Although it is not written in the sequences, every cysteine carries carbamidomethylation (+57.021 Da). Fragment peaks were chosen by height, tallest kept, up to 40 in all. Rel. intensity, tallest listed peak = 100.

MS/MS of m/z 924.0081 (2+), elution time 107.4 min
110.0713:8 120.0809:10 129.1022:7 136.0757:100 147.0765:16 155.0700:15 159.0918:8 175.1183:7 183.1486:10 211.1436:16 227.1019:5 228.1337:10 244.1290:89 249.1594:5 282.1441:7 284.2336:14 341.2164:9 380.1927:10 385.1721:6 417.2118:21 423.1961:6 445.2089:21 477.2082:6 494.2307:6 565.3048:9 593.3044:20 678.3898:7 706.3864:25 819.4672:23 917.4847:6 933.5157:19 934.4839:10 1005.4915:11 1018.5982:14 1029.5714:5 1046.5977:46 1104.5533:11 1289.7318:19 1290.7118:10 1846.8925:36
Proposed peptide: [Gln->pyro-Glu]-QVAYLPPGQNVLLNLPQ (0.90)
Calculated mass: 1845.9989 Da
Error: +1.5 ppm
Backbone bonds with an ion: 5 of 16
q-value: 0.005
Protein match: Prohibitin (408412, A0A7M7GMA7)
Protein positions: 255-271
Species: Apis mellifera
Precursor neutral mass: 1846.002 Da
Peak assignments:
147.0765,y1
244.1290,y2
1289.7318,y12
282.1441,b3
445.2089,b4
227.1019,y2-NH3
417.2118,a4
341.2164,LLN internal
380.1927,PPGQ internal
593.3044,PPGQNV internal
136.0757,Y immonium

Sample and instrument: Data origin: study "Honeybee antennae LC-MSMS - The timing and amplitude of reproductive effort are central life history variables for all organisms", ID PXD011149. Organism of origin: Apis mellifera. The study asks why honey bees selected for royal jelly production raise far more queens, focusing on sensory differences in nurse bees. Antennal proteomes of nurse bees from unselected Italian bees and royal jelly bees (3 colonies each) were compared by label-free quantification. Peptides were produced with trypsin as the protease. Acquisition instrument: Q Exactive.